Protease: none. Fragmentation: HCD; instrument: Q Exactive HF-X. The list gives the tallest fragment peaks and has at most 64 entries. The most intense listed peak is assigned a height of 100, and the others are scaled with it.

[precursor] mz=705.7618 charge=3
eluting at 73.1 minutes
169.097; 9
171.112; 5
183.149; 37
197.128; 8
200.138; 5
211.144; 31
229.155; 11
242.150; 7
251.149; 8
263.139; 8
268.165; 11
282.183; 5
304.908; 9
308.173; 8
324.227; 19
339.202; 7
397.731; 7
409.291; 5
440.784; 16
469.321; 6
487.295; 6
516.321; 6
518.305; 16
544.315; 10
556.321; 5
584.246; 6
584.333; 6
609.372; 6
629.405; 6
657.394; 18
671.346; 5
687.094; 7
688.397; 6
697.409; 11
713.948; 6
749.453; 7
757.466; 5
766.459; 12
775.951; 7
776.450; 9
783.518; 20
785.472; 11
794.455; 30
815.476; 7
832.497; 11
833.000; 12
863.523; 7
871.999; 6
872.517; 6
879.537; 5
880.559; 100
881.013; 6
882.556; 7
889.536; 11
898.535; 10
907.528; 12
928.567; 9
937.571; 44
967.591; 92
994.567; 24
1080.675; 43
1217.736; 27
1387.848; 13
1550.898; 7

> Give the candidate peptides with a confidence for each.
1) (ac)-AKPILYGLHLSPPVRSVLL [high, 98%]

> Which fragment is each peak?
880.559 is y8, 967.591 is y9, 937.571 is y17 2+, 1080.675 is y10, 183.149 is PI-CO internal, 211.144 is PI internal, 1217.736 is y11, 783.518 is y7, 324.227 is PIL internal, 657.394 is y12-NH3 2+, 518.305 is b9 2+, 440.784 is y8 2+, 1387.848 is y13, 833.000 is y15 2+ isotope, 832.497 is y15 2+, 898.535 is b8, 544.315 is PILYG internal, 776.450 is y14 2+ isotope, 928.567 is y17-H2O 2+, 251.149 is LH internal, 308.173 is GLH internal, 197.128 is PV internal, 242.150 is b2, 339.202 is b3, 1550.898 is y14, 863.523 is y8-NH3, 775.951 is y14 2+, 609.372 is y11 2+, 171.112 is GL internal

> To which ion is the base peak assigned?
The peak at m/z 880.559 is y8: the last 8 residues (PPVRSVLL), charge 1+.